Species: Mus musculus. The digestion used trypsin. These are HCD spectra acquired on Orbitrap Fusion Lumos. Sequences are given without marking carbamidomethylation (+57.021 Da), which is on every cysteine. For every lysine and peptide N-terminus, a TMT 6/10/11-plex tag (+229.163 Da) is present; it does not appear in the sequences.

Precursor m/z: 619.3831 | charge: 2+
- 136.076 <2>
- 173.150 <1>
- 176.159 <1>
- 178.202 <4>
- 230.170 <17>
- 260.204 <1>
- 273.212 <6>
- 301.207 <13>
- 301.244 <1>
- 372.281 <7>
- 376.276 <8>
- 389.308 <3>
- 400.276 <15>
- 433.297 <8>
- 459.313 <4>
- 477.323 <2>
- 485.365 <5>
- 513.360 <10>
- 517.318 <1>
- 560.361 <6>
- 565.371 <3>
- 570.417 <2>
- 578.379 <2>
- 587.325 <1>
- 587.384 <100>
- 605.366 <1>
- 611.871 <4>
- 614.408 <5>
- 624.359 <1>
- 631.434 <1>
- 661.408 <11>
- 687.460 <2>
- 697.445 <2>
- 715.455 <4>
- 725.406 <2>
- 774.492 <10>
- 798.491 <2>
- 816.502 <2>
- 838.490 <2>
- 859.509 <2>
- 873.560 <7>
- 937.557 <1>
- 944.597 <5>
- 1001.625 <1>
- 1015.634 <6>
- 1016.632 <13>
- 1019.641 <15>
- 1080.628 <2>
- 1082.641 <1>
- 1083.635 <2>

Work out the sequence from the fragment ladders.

The 2+ precursor ion, m/z 619.3831, has neutral mass 1236.752 Da.

y series read C-terminus first; origin at water plus a proton (19.018):
y1 376.276: +357.258 = K(+229.16)
y3 624.359: +248.083 = a gap consistent with M(+15.99) + T
y4 725.406: +101.047 = T
y5 838.490: +113.084 = L/I
y6 937.557: +99.067 = V
Subtract the last y ion from the whole peptide (MH+): 300.20 = A with the terminal +229.16

b ladder from the N-terminus, baseline proton = 1.007:
b1 301.207: +300.200 = A with the terminal +229.16
b2 400.276: +99.069 = V
b3 513.360: +113.084 = L/I
b4 614.408: +101.048 = T
b5 715.455: +101.047 = T
Remaining mass between the last b ion and MH+ - H2O: 504.29 = a gap consistent with K(+229.16) + M(+15.99)

Given the precursor mass, the b ion at 715.455 and the y ion at 376.276 break bonds that are 147.04 apart: M(+15.99)

The matched sequence, AVITTM[Oxidation]K, has a theoretical mass of 1236.752 Da. The mass differences alone cannot distinguish L from I.

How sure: almost certain, 99%
Fragment assignments:
230.170 → cleaved tag
273.212 → a1
301.207 → b1
372.281 → a2
376.276 → y1
400.276 → b2
459.313 → y2-CH4SO
485.365 → a3
513.360 → b3
560.361 → y3-CH4SO
587.384 → prec-CH4SO 2+
614.408 → b4
624.359 → y3
661.408 → y4-CH4SO
687.460 → a5
697.445 → b5-H2O
715.455 → b5
725.406 → y4
774.492 → y5-CH4SO
798.491 → b6-CH4SO
838.490 → y5
873.560 → y6-CH4SO
937.557 → y6